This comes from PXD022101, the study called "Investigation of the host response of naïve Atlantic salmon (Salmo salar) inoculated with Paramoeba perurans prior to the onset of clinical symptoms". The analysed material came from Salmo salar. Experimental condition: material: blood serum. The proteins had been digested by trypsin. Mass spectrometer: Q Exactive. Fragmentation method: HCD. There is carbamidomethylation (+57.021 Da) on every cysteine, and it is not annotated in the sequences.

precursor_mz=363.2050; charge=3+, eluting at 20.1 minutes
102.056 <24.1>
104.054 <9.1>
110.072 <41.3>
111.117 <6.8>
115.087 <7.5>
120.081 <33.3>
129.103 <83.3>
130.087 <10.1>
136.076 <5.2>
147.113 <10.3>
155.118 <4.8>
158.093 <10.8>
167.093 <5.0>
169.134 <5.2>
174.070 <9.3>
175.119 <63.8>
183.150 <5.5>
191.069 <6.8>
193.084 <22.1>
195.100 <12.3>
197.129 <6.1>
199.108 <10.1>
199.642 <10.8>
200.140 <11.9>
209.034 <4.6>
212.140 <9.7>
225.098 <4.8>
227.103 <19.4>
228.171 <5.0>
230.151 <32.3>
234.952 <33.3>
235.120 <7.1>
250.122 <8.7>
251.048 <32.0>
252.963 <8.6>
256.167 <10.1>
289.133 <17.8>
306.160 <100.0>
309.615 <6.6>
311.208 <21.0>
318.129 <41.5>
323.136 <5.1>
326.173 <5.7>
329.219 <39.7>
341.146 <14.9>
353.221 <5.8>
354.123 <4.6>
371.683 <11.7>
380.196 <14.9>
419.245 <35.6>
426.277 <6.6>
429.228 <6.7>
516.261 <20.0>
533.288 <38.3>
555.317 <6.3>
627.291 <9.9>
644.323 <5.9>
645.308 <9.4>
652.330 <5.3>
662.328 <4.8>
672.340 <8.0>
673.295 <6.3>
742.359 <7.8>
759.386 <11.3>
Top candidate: TKVPENIMR, probability 0.90
Elemental formula: C46H82N14O14S
Error: +7.0 ppm
Intensity explained: 54%
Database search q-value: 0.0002
Taxon: Salmo salar
Observed mass: 1086.593 Da
Residues the ladder does not order: T1-K2
Fragment annotation:
- 102.056: Imm-E
- 104.054: Imm-M
- 158.093: y(1)-NH3
- 169.134: int VP-CO
- 175.119: y(1)
- 197.129: int VP
- 199.108: int PE-CO
- 212.140: b(2)-H2O
- 227.103: int PE
- 228.171: int KV
- 230.151: b(2)
- 289.133: y(2)-NH3
- 306.160: y(2)
- 311.208: b(3)-H2O
- 323.136: int PEN-H2O
- 326.173: int VPE
- 329.219: b(3)
- 341.146: int PEN
- 371.683: y(6)-NH3^2
- 380.196: y(6)^2
- 419.245: y(3)
- 426.277: b(4)
- 516.261: y(4)-NH3
- 533.288: y(4)
- 555.317: b(5)
- 644.323: y(5)-H2O
- 645.308: y(5)-NH3
- 652.330: b(6)-NH3
- 662.328: y(5)
- 742.359: y(6)-NH3
- 759.386: y(6)